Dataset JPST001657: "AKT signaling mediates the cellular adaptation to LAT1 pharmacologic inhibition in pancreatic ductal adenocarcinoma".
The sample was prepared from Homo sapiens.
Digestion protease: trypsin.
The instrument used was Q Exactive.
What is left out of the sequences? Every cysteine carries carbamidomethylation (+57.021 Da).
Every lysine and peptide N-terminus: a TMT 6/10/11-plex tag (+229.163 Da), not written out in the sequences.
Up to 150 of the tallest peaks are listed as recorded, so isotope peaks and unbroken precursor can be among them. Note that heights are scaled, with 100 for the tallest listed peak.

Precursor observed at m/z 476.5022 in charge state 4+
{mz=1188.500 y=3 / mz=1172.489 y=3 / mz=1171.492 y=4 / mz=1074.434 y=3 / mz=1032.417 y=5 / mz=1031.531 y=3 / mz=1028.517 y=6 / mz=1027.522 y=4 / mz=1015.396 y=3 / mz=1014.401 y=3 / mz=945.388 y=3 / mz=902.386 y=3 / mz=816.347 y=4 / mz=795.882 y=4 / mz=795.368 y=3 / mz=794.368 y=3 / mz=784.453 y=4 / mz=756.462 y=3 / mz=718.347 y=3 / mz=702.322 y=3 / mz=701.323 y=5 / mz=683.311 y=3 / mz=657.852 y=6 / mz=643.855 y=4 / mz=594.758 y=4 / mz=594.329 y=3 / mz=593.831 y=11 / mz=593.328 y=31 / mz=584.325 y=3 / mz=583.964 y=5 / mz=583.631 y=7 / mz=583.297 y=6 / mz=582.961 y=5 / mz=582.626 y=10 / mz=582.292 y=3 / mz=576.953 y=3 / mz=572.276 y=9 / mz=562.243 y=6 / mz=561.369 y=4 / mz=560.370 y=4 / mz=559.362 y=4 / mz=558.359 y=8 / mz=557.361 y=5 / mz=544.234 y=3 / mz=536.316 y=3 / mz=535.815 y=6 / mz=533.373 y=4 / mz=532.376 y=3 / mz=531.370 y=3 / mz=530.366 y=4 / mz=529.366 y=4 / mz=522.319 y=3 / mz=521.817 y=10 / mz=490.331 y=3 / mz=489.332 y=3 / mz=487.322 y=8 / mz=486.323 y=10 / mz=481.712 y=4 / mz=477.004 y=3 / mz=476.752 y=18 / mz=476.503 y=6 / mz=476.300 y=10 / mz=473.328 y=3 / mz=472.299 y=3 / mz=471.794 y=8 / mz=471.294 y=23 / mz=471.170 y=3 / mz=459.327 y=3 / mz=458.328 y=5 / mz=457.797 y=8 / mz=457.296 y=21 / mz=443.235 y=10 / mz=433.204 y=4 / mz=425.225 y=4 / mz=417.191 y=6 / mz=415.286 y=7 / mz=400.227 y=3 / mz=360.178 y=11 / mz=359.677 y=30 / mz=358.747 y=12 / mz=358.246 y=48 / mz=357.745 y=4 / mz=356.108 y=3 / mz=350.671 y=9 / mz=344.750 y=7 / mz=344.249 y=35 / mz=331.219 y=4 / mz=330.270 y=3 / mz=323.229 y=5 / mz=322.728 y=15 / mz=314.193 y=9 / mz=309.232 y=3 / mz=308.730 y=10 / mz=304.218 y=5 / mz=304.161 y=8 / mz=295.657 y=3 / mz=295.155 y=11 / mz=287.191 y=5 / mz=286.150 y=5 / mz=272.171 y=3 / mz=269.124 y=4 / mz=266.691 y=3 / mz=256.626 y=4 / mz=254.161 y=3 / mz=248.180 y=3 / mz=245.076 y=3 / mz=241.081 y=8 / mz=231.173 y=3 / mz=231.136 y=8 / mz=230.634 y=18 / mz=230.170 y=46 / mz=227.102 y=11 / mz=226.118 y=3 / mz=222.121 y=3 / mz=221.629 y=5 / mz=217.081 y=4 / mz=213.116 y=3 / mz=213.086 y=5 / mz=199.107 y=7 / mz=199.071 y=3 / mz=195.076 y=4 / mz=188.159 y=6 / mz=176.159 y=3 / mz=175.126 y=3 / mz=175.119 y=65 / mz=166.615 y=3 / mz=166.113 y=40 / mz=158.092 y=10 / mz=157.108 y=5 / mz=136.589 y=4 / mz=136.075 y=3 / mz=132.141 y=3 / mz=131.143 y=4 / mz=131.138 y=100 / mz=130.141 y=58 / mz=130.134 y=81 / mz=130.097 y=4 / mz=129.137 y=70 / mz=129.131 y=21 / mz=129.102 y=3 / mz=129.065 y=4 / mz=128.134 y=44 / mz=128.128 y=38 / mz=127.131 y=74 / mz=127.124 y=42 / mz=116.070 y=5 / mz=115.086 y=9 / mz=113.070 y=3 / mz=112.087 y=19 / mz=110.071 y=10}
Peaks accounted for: y1 175.12 | y2 331.22 | y2 2+ 166.11 | y3 2+ 230.63 | y4 2+ 295.16 | y5 718.35 | y5 2+ 359.68 | y6 2+ 417.19 | y7 2+ 481.71 | y9 1188.50 | y9 2+ 594.76 | b1 287.19 | b2 2+ 322.73 | b3 2+ 358.25 | b5 2+ 471.29 | b6 2+ 535.82 | b7 2+ 593.33 | b8 2+ 657.85 | y1-H2O 157.11 | y1-NH3 158.09 | y2-NH3 314.19 | y3-NH3 443.24 | y3-H2O 2+ 221.63 | y3-NH3 2+ 222.12 | y4-NH3 572.28 | y4-H2O 2+ 286.15 | y5-NH3 701.32 | y5-H2O 2+ 350.67 | y6-NH3 816.35 | y7-NH3 945.39 | y8-NH3 1074.43 | y9-NH3 1171.49 | b7-H2O 2+ 584.33 | p 4+ 476.50 | int(PE-CO) 199.11 | int(ED-CO) 217.08 | int(PE) 227.10 | int(ED) 245.08 | int(PEED) 471.17 | int(EEER) 544.23 | imm(R-NH3) 112.09 | tag ion 230.17 | reporter ion 127.12 | reporter ion 127.13 | reporter ion 128.13 | reporter ion 128.13 | reporter ion 129.13 | reporter ion 129.14 | reporter ion 130.13 | reporter ion 130.14 | reporter ion 131.14 | reporter ion 131.14 | reporter ion M+1 132.14 | y2 2+ M+1 166.62 | y3 2+ M+1 231.14 | tag ion M+1 231.17 | y4 2+ M+1 295.66 | b2 2+ M+1 323.23 | b3 2+ M+1 358.75 | y5 2+ M+1 360.18 | b5 2+ M+1 471.79 | b5 2+ M+2 472.30 | b6 2+ M+1 536.32 | b7 2+ M+1 593.83 | b7 2+ M+2 594.33 | y5-NH3 M+1 702.32 | y9-NH3 M+1 1172.49
Likeliest peptide: GKAPEEDEEERR (firm)
Mods: only the fixed ones; Mass error: -2.7 ppm; Cleavages seen: 10 of 11; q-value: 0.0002; Organism: Homo sapiens; Measured neutral mass: 1901.980 Da; Residues the ladder does not order: P4-E5